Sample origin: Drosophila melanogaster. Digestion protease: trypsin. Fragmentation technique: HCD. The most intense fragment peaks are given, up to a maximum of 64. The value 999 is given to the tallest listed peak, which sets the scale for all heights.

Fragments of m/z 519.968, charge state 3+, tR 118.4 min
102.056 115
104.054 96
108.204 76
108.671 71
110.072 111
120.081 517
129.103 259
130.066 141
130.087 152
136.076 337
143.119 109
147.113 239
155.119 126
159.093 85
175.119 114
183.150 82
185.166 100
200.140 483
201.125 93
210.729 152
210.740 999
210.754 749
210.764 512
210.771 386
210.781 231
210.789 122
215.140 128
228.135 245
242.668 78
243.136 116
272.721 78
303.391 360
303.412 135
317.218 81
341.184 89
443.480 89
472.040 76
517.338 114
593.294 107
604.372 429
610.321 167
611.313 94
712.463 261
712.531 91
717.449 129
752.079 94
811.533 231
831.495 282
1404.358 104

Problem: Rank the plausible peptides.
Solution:
1. LENGTIVNLSSIVAK [near certain]

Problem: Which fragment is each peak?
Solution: 102.056 is immonium E, 129.103 is y1-18, 130.087 is y1-17, 147.113 is y1, 200.140 is y2-18, 201.125 is y2-17, 215.140 is a2, 243.136 is b2, 317.218 is y3, 517.338 is y5, 604.372 is y6, 610.321 is b6-18, 611.313 is b6-17, 717.449 is y7, 831.495 is y8

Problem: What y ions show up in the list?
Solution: y1, y3, y5, y6, y7 and y8.

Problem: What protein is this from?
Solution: CG3603-PA (CG3603, B4F631), residues 135 to 149; the same sequence is also encoded elsewhere (other genes: 1).